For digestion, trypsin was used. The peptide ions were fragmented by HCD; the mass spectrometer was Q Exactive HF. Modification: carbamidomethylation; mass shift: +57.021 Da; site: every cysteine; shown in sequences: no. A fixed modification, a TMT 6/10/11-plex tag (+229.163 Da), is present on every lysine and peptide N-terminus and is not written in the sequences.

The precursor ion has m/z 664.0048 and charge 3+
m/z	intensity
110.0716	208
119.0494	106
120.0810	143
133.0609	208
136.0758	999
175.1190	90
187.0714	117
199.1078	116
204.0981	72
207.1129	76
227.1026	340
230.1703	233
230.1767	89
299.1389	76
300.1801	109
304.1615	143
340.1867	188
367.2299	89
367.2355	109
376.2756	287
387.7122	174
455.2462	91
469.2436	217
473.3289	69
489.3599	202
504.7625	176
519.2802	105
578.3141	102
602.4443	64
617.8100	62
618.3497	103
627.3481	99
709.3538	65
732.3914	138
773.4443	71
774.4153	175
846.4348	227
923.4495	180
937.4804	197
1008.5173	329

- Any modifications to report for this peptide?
  No, there is none to report.

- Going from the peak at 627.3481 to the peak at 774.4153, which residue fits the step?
  A difference of 147.0672 is observed; it matches phenylalanine (F), residue mass 147.0684.

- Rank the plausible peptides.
  HPYFYAPELLYYAN (secure)

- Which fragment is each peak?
  110.07 = imm. H, 120.08 = imm. F, 133.06 = y1, 136.08 = imm. Y, 187.07 = y2-NH3, 199.11 = internal PE-CO, 204.10 = y2, 227.10 = internal PE, 230.17 = tag ion, 340.19 = internal PEL, 367.23 = b1, 387.71 = b4++, 469.24 = b5++, 504.76 = b6++, 519.28 = internal ELLY, 617.81 = b8++, 627.35 = b3, 774.42 = b4, 937.48 = b5, 1008.52 = b6

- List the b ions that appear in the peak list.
  b1, b3, b4, b5, b6 and b8.

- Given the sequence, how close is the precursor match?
  theoretical_mz=664.0031; error=+2.5 ppm.

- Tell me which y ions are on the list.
  y1 and y2.